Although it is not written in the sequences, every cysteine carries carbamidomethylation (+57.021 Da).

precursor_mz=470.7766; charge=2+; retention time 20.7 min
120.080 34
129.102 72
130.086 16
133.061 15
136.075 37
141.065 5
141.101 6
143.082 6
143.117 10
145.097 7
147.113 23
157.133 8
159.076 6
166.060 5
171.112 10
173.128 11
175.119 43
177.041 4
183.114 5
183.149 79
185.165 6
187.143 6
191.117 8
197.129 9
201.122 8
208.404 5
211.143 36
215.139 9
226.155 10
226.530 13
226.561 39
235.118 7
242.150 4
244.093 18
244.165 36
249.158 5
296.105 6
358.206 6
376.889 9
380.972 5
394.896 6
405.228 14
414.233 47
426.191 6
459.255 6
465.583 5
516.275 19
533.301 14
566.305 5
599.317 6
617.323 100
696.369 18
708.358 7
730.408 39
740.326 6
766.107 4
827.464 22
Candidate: IPITGTNPK
Certainty: firm, 99%
Other possibilities: none close
Error: -0.3 ppm; Bond coverage: 8 of 8; Stretches of unproven order: none
Ion assignments: 129.102 [y1-H2O]; 130.086 [y1-NH3]; 141.065 [TG-H2O internal]; 147.113 [y1]; 159.076 [TG internal]; 183.149 [a2]; 187.143 [IT-CO internal]; 197.129 [IT-H2O internal]; 211.143 [b2]; 215.139 [IT internal]; 226.155 [y2-H2O]; 244.165 [y2]; 358.206 [y3]; 405.228 [y8-H2O++]; 414.233 [y8++]; 459.255 [y4]; 516.275 [y5]; 599.317 [y6-H2O]; 617.323 [y6]; 730.408 [y7]; 827.464 [y8]

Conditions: Conditions of this sample: material: tomb wall material. Proteolysis: trypsin. MS used: Orbitrap Exploris 480.